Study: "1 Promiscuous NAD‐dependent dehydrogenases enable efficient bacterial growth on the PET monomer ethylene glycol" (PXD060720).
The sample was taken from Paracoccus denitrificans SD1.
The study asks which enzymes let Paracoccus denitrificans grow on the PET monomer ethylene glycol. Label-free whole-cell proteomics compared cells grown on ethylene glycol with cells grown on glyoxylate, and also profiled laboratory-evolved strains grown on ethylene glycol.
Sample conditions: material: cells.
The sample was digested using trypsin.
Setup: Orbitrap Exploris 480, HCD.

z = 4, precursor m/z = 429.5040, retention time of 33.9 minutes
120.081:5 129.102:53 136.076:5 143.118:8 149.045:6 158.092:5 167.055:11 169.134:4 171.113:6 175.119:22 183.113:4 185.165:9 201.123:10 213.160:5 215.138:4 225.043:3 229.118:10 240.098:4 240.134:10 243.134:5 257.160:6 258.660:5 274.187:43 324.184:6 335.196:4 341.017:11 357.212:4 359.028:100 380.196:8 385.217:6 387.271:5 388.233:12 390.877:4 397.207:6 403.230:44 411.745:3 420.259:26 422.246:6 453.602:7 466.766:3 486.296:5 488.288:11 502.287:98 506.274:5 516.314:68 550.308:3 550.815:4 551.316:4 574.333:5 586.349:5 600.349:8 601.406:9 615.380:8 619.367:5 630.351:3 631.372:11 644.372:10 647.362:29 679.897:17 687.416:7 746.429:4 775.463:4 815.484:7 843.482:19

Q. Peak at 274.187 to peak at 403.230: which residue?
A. The residue mass of glutamate (E) is 129.043, which matches the gap of 129.043.

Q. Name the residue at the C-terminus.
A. R, that is, arginine.

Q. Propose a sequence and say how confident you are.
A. VEKPPARPGAPVLEVR 0.99

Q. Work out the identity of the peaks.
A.
mz,ion
158.092,y1-NH3
175.119,y1
185.165,int(VL-CO)
201.123,a2
213.160,int(VL)
215.138,int(LE-CO)
229.118,b2
243.134,int(LE)
257.160,y2-NH3
258.660,y4++
274.187,y2
335.196,b10+++
357.212,b3
385.217,y3-H2O
403.230,y3
411.745,y8-H2O++
453.602,y13+++
466.766,b9++
502.287,b10++
516.314,y4
550.308,int(PARPGA)
550.815,b11++
551.316,b5
574.333,y11-NH3++
600.349,b12++
615.380,y5
631.372,y12++
679.897,y13++

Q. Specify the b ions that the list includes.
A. b2, b3, b5, b9, b10, b11 and b12.

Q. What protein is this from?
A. Nucleoside ABC transporter ATP-binding protein (Pden_0527, A1AZE5), residues 253 to 268.

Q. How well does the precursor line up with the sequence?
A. The mass error is -1.2 ppm, as the calculated m/z is 429.5045.